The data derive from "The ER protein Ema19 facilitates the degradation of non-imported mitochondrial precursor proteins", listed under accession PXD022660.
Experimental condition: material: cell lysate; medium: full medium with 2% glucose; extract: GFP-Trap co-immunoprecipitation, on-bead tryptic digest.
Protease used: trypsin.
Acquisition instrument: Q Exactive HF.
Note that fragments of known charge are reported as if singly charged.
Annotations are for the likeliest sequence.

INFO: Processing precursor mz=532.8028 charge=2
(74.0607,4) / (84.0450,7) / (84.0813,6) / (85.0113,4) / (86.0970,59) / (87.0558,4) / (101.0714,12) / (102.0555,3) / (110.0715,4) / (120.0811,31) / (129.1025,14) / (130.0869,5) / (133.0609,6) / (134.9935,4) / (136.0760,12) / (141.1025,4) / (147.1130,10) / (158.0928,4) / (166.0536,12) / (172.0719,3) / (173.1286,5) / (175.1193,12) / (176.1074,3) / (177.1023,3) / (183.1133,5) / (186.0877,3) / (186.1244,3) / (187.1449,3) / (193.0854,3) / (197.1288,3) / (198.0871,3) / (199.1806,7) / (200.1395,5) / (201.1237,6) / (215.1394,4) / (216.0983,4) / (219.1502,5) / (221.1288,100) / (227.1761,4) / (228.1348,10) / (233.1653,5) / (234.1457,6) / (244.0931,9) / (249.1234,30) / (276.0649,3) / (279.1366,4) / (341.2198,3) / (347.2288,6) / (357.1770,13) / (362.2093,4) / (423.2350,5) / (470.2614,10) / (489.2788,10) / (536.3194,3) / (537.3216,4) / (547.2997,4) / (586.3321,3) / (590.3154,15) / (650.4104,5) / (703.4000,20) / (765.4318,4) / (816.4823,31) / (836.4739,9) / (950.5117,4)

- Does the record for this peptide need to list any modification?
  None to report.

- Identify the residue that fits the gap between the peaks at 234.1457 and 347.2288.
  A residue mass of 113.0841, that of leucine or isoleucine (L/I), matches the observed gap of 113.0831.

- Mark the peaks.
  147.11 -> y1, 234.15 -> y2, 347.23 -> y3, 590.32 -> y5, 703.40 -> y6, 816.48 -> y7, 249.12 -> b2, 362.21 -> b3, 129.10 -> y1-18, 130.09 -> y1-17, 74.06 -> a1, 221.13 -> a2, 173.13 -> int LS-28, 183.11 -> int LS-18, 199.18 -> int LI-28, 200.14 -> int IN-28, 201.12 -> int LS, 216.10 -> int NE-28, 227.18 -> int LI, 228.13 -> int IN, 244.09 -> int NE, 341.22 -> int LIN, 357.18 -> int INE, 470.26 -> int LINE, 84.05 -> immonium E-18, 84.08 -> immonium K-17, 86.10 -> immonium L/I, 87.06 -> immonium N, 102.06 -> immonium E, 120.08 -> immonium F

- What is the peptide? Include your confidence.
  1. TFLINELSK (very high, 99%)

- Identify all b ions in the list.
  b2 and b3.

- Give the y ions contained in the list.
  y1, y2, y3, y5, y6 and y7.

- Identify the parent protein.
  Midasin (MDN1, Q12019, Saccharomyces cerevisiae), residues 322 to 330.

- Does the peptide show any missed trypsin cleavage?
  Zero.